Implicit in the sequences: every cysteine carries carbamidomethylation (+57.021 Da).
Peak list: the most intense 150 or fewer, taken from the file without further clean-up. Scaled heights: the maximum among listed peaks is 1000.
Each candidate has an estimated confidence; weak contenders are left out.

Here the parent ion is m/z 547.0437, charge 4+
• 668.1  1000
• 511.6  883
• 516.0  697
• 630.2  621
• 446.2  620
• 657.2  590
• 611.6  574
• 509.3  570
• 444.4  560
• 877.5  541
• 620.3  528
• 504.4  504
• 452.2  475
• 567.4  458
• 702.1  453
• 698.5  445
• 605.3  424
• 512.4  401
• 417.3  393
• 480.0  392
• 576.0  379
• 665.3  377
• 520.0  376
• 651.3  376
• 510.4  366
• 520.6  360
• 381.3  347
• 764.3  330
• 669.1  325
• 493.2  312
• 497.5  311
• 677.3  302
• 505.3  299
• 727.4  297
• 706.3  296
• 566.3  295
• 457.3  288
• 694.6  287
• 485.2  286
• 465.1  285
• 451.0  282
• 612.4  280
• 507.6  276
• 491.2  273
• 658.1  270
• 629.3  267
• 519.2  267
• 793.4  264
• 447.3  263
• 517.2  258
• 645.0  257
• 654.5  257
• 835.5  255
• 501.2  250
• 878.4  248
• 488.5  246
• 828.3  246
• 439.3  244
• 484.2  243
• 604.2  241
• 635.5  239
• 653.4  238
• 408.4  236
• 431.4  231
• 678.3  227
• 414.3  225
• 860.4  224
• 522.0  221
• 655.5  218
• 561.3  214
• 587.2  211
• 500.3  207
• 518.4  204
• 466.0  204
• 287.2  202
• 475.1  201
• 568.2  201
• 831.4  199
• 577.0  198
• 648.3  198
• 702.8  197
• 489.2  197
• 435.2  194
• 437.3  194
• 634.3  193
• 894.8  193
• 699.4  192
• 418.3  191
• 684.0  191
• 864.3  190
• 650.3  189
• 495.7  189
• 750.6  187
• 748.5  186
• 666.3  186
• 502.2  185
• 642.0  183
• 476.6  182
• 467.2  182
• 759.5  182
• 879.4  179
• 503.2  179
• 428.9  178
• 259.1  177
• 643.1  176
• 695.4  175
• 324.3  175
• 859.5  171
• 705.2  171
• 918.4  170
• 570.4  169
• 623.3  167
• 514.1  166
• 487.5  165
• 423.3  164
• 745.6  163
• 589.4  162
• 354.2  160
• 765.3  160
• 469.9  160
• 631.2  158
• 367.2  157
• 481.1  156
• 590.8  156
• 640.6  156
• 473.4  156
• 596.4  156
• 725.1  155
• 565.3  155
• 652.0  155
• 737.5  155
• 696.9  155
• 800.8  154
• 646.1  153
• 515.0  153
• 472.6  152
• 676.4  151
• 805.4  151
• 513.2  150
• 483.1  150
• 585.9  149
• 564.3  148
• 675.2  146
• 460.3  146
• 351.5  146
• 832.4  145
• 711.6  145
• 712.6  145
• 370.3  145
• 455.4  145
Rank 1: SEHLHQTLALHSYTSVLSR[Label:13C(6)]
Estimated confidence: 0.99
Runners-up: nothing close
Modified residues: a heavy SILAC label on R19; Chemical formula: C89[13C]6H151N29O30; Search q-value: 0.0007; Protein match: Ectopic P granules protein 5 homolog (EPG5, Q9HCE0); Position in protein: 372-390; Precursor neutral mass: 2184.146 Da
Peak annotations: 381.3 y3, 480.0 y4, 481.1 y4 13C, 509.3 b9++, 620.3 y11++, 668.1 y6, 669.1 y6 13C, 727.4 y13++, 831.4 y7

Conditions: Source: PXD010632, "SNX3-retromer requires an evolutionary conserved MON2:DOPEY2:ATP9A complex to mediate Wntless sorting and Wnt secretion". Source species: Homo sapiens. Experimental condition: strain: RPE-1; material: cell lysate; extract: GFP nanotrap immunoprecipitation; silac channels: GFP (light), GFP-SNX3 (medium), GFP-SNX12 (heavy). Proteolysis was carried out with trypsin. Instrument used: LTQ Orbitrap Velos. Fragmentation used: CID. Low-resolution MS/MS; allow 0.5 m/z on fragment masses.